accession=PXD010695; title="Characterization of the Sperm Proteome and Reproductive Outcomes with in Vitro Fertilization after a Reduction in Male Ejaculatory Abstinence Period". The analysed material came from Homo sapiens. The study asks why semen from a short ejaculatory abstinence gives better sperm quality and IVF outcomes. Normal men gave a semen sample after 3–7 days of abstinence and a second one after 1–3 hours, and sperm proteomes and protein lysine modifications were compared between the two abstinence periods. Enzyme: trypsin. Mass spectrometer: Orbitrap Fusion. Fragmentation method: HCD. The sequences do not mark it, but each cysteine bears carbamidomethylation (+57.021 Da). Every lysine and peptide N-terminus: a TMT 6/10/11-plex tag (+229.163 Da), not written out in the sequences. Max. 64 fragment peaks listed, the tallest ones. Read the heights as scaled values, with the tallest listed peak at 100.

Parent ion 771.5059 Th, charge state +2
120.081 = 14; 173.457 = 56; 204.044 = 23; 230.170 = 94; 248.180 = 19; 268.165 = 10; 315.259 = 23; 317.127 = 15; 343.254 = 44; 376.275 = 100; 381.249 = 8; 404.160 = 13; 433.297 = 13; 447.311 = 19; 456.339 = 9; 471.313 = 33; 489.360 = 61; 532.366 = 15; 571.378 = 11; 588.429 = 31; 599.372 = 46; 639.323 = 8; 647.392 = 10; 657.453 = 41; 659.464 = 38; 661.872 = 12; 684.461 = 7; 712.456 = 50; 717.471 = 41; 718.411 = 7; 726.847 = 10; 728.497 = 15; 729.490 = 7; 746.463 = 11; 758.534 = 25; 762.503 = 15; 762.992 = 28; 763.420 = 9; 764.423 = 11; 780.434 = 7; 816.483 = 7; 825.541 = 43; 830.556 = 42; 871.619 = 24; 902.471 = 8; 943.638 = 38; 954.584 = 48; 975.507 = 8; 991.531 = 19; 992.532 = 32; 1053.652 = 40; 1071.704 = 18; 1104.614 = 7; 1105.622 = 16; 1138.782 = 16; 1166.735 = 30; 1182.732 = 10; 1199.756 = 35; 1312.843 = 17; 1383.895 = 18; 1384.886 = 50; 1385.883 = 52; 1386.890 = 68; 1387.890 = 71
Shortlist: {"LQQLIEVLK": "99%"}
Mods: only the fixed ones; Formula: C66[13C]8H130N14[15N]2O18; Calculated mass: 1540.9958 Da; Precursor error: +0.9 ppm; Share of listed intensity explained: 51%; Protein match: Acrosin (ACR, P10323); Protein's organism: Homo sapiens
Explained peaks: 230.17 [intact tag]; 315.26 [a1]; 343.25 [b1]; 376.28 [y1]; 471.31 [b2]; 489.36 [y2]; 571.38 [a3]; 588.43 [y3]; 599.37 [b3]; 684.46 [a4]; 712.46 [b4]; 717.47 [y4]; 762.50 [p-H2O^2]; 762.99 [p-NH3^2]; 825.54 [b5]; 830.56 [y5]; 943.64 [y6]; 954.58 [b6]; 1053.65 [b7]; 1071.70 [y7]; 1166.74 [b8]; 1182.73 [y8-NH3]; 1199.76 [y8]